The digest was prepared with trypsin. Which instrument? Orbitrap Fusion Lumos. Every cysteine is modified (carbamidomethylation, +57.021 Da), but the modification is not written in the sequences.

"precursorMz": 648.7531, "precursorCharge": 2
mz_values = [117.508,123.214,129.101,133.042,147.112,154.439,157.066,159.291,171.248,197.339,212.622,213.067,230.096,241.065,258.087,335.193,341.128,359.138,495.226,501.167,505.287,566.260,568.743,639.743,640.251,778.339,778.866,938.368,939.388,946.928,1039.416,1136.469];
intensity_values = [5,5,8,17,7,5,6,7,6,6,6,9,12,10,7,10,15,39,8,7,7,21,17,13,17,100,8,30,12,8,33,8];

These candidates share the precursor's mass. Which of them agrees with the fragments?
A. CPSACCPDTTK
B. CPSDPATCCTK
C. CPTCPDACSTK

Which one? C, CPTCPDACSTK. Matched ions (b and y): 5 for A, 5 for B and 11 for C.

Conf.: 99%
Explained peaks: y1-H2O = 129.101, a1 = 133.042, y1 = 147.112, a2 = 230.096, b2 = 258.087, y3 = 335.193, b3-H2O = 341.128, b3 = 359.138, y4 = 495.226, y5 = 566.260, y10(2+) = 568.743, parent-H2O(2+) = 639.743, y7 = 778.339, y8 = 938.368, y9 = 1039.416, y10 = 1136.469